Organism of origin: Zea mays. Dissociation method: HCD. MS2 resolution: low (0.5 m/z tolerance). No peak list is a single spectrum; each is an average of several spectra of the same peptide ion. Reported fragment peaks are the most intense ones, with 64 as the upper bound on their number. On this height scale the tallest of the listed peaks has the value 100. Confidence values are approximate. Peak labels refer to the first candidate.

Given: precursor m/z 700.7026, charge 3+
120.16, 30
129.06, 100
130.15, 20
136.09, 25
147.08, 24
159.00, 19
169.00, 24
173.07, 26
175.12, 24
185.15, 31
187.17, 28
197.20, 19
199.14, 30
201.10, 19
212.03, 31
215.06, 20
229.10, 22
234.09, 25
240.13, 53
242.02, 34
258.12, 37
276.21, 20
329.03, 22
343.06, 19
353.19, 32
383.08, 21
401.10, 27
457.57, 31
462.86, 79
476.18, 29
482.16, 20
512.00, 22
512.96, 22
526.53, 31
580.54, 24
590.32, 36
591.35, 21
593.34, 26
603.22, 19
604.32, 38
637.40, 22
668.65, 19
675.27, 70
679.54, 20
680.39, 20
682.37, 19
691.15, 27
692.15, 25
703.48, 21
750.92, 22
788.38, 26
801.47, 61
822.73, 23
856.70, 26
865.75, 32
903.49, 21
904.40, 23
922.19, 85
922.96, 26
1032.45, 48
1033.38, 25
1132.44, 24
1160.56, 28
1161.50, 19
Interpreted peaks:
175.12 y1 +R
276.21 y2 +T
476.18 y4 +AE
604.32 y5 +Q
675.27 y6 +A
788.38 y7 +I
903.49 y8 +D
1032.45 y9 +E
1160.56 y10 +K
637.40 y11²⁺ +L
750.92 y13²⁺ +VQ
801.47 y14²⁺ +T
865.75 y15²⁺ +Q
922.19 y16²⁺ +L
258.12 b2 +EQ
353.19 b3-H2O
482.16 b4-NH3
590.32 b10-H2O²⁺
343.06 a3
1033.38 y9 isotope
1161.50 y10 isotope
Leading candidate: EQLQTVQLKEDIAQAETR [very high]
Modified residues: none | Calculated mass: 2099.0859 Da | Explained intensity: 37% | Bonds covered: 14 of 17